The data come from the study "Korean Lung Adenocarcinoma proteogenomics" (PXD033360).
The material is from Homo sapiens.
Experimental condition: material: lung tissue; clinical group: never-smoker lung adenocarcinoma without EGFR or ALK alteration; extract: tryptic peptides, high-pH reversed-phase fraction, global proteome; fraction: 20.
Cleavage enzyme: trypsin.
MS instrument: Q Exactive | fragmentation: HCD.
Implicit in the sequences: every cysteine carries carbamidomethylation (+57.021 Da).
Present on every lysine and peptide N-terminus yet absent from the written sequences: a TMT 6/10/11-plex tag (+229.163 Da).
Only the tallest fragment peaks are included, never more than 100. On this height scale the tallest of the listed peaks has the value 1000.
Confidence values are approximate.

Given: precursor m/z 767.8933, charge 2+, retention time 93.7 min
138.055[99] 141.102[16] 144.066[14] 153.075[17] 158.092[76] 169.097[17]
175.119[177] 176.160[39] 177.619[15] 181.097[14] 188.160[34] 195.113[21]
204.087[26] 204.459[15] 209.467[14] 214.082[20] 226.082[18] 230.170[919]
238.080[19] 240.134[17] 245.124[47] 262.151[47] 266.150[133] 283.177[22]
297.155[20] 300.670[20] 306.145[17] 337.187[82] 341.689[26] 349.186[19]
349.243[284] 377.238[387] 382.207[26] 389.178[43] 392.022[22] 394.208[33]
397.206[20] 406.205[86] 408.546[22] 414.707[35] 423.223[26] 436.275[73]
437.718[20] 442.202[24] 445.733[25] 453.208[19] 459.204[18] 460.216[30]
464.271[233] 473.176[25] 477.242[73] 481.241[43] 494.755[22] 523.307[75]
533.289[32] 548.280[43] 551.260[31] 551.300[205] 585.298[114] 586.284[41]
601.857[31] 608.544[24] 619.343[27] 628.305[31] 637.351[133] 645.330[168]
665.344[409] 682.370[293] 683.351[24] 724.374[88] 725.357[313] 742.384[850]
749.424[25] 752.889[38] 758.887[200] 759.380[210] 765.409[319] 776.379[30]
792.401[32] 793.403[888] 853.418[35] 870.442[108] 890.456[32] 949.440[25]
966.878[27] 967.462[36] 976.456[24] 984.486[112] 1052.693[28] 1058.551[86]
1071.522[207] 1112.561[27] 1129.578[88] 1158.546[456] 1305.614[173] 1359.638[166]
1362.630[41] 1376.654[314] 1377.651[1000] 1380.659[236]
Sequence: FSSNQPPAAGSSR (confident, 99%)
Modifications: only the fixed ones
Molecular formula: C62[13C]4H104N19[15N]O22
Error: -1.2 ppm
Protein: Inverted formin-2 (INF2, Q27J81)
Measured neutral mass: 1533.772 Da
Ions assigned: 230.170 is tag ion | 793.403 is b(5) | 742.384 is y(8) | 1158.546 is y(12) | 665.344 is b(4) | 377.238 is b(1) | 765.409 is a(5) | 725.357 is y(8)-NH3 | 349.243 is a(1) | 464.271 is b(2) | 759.380 is precursor-NH3^2 | 1071.522 is y(11) | 551.300 is b(3) | 758.887 is precursor-H2O^2 | 175.119 is y(1) | 645.330 is y(7) | 637.351 is a(4) | 266.150 is int PPA | 984.486 is y(10) | 870.442 is y(9) | 1129.578 is b(9) | 724.374 is y(8)-H2O | 406.205 is y(4) | 1058.551 is b(8) | 337.187 is int PPAA | 158.092 is y(1)-NH3 | 523.307 is a(3) | 477.242 is y(5) | 436.275 is a(2) | 262.151 is y(2) | 245.124 is y(2)-NH3 | 481.241 is int PPAAGS | 548.280 is y(6) | 389.178 is y(4)-NH3 | 967.462 is y(10)-NH3 | 853.418 is y(9)-NH3 | 394.208 is int QPPA | 533.289 is b(3)-H2O | 890.456 is b(6) | 628.305 is y(7)-NH3 | 460.216 is y(5)-NH3 | 776.379 is b(5)-NH3 | 1112.561 is b(9)-NH3 | 195.113 is int PP | 297.155 is int PAAG | 349.186 is y(3) | 240.134 is int PAA | 169.097 is int PA | 141.102 is int PA-CO